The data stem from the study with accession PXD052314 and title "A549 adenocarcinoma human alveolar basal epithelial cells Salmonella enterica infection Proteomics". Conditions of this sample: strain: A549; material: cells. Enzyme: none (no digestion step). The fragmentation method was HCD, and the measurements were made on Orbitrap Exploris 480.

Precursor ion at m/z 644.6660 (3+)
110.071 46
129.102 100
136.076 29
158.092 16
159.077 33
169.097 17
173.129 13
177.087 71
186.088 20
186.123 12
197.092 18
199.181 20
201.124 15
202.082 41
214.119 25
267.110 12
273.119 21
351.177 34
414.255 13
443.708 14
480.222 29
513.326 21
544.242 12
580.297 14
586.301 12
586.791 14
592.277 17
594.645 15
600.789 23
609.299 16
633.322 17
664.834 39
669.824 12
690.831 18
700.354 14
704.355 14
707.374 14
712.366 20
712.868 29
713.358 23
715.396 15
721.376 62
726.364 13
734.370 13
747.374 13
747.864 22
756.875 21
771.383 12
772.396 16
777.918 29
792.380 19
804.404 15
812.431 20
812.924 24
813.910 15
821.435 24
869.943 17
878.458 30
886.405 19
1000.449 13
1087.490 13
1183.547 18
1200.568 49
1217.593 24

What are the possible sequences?
1. VNHEKYDNSLKIISNAS	99%

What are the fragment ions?
177.087 = y2 | 214.119 = b2 | 351.177 = b3 | 480.222 = b4 | 771.383 = b6 | 886.405 = b7 | 443.708 = b7^2 | 1000.449 = b8 | 1087.490 = b9 | 544.242 = b9^2 | 1200.568 = b10 | 600.789 = b10^2 | 664.834 = b11^2 | 721.376 = b12^2 | 777.918 = b13^2 | 821.435 = b14^2 | 878.458 = b15^2 | 159.077 = y2-H2O | 273.119 = y3-H2O | 715.396 = y7-NH3 | 414.255 = y8-H2O^2 | 197.092 = b2-NH3 | 1183.547 = b10-NH3 | 592.277 = b10-NH3^2 | 712.366 = b12-H2O^2 | 712.868 = b12-NH3^2 | 812.431 = b14-H2O^2 | 812.924 = b14-NH3^2 | 869.943 = b15-NH3^2 | 186.123 = a2 | 158.092 = int NA-CO | 173.129 = int SL-CO | 186.088 = int NA | 201.124 = int SL | 202.082 = int NS | 267.110 = int HE | 110.071 = imm. H | 136.076 = imm. Y

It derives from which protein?
Glyceraldehyde-3-phosphate dehydrogenase (GAPDH, P04406, Homo sapiens), residues 135 to 151.

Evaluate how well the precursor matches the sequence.
The computed m/z is 644.6656; the error is therefore +0.7 ppm.

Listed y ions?
y2.

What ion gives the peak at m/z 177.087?
m/z 177.087 = y2; the last 2 residues (AS), charge 1+.